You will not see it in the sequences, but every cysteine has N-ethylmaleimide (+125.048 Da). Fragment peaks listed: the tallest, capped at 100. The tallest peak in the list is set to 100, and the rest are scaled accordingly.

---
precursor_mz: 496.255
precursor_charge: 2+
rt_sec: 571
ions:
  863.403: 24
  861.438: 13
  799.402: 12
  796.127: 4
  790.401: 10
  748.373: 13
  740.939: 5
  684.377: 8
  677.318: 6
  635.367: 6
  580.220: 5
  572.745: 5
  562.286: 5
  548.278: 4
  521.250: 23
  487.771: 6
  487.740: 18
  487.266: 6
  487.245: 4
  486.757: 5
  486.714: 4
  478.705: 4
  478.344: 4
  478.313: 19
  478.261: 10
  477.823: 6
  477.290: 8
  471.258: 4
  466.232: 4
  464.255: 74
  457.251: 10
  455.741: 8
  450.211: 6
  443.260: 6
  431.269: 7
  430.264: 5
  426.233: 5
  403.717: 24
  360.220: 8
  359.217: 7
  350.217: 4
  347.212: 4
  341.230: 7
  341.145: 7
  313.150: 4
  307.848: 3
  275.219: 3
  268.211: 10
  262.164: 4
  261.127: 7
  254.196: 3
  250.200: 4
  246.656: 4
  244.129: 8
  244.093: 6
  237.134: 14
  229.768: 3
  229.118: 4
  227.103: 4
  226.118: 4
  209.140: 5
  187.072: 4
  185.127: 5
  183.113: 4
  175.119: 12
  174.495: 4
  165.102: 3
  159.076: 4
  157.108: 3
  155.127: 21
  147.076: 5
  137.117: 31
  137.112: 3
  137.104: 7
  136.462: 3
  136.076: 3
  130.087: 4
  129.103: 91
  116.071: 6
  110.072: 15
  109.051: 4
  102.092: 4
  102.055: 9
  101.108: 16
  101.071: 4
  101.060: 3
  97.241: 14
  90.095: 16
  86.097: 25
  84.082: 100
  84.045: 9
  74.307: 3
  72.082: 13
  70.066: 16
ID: KDNIAM[+15.9949]QR
Chance of being right: 0.99
Mods: oxidation on M6
Molecular formula: C39H70N14O14S
Bond coverage: 5 of 7
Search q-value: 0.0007
Species: Drosophila melanogaster
Order not shown by the fragments: N3-I4, M6-Q7
Peak identities:
175.119: y1
450.211: y3
521.250: y4
261.127: y4(2+)
748.373: y6
863.403: y7
244.129: b2
471.258: b4
157.108: y1-H2O
457.251: y4-CH4SO
684.377: y6-CH4SO
799.402: y7-CH4SO
226.118: b2-H2O
227.103: b2-NH3
341.145: b3-NH3
101.108: a1
443.260: a4
464.255: parent-CH4SO(2+)
487.245: parent-H2O(2+)
487.740: parent-NH3(2+)
84.045: imm Q-NH3
84.082: imm K-NH3
86.097: imm L/I
101.071: imm Q

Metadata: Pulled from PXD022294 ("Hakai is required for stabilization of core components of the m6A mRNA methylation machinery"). Derived from Drosophila melanogaster. Experimental condition: strain: S2R+; material: cells; silac mix: Hakai knockdown (heavy) vs lacZ control knockdown (light), forward. Proteolytic enzyme: trypsin. These are HCD spectra acquired on Q Exactive Plus.